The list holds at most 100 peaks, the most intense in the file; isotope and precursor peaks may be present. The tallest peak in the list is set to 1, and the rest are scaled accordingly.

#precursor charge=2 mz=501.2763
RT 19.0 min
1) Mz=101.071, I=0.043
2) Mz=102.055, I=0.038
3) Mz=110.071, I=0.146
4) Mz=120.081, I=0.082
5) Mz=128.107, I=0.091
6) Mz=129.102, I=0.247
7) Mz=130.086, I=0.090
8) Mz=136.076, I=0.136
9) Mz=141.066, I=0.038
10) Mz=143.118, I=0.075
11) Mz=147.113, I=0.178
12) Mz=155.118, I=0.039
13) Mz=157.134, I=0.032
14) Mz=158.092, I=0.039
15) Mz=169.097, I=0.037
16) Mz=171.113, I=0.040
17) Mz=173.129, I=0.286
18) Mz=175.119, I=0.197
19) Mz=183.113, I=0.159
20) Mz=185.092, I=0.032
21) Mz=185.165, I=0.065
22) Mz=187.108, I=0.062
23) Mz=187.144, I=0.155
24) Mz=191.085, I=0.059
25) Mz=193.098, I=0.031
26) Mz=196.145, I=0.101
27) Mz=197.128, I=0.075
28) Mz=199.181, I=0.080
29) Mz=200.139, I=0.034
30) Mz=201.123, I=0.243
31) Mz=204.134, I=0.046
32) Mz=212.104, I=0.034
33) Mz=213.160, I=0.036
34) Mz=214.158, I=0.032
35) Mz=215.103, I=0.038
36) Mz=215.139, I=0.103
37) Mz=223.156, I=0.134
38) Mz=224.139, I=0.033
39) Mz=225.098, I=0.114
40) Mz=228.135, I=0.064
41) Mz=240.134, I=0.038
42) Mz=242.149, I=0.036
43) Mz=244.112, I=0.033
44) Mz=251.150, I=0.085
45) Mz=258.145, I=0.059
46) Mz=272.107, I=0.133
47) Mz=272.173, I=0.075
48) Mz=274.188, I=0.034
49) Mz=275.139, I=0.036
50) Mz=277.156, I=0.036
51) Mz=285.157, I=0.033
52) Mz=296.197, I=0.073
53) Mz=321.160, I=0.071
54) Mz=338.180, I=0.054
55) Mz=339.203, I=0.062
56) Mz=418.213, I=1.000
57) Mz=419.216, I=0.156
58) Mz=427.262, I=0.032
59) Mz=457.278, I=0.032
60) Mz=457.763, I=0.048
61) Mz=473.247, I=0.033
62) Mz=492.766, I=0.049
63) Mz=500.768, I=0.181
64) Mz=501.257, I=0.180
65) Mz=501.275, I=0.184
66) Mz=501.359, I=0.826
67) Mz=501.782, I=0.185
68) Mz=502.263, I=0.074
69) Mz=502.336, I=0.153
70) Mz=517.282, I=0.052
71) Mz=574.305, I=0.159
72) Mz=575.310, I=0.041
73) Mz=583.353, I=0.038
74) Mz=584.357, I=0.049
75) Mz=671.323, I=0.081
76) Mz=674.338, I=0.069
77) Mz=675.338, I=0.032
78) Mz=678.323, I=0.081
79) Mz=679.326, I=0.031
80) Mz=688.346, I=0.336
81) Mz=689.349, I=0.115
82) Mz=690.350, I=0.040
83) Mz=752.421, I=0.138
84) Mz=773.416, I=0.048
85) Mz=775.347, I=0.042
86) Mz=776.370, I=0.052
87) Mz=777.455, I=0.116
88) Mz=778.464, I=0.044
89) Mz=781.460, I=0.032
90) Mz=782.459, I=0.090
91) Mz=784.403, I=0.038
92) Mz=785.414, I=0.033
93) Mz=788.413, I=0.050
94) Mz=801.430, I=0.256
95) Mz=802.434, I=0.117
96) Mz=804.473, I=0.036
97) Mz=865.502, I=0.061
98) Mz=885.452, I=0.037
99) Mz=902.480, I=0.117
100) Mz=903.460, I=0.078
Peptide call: VTLNGVPC[+71.0371]K [75%]
Assigned peaks:
  129.102 y1-H2O
  130.086 y1-NH3
  147.113 y1
  173.129 a2
  183.113 b2-H2O
  201.123 b2
  285.157 LNG internal
  296.197 b3-H2O
  321.160 y2
  418.213 y3
  419.216 y3 13C
  492.766 p-NH3++
  501.275 p++
  517.282 y4
  574.305 y5
  575.310 y5 13C
  671.323 y6-NH3
  688.346 y6
  689.349 y6 13C
  690.350 y6 13C2
  784.403 y7-NH3
  801.430 y7
  802.434 y7 13C
  885.452 y8-NH3
  902.480 y8

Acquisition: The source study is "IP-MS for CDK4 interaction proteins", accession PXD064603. Sampled organism(s): Homo sapiens. Recorded for this sample: strain: HEK-293T; material: cells; genotype: Flag-CDK4 overexpression; treatment: anti-Flag immunoprecipitation; time: 48 h after transfection; extract: Flag M2-agarose pull-down, SDS-PAGE. Digestion was done with trypsin. Fragmentation was carried out by HCD, with Orbitrap Fusion Lumos as the instrument.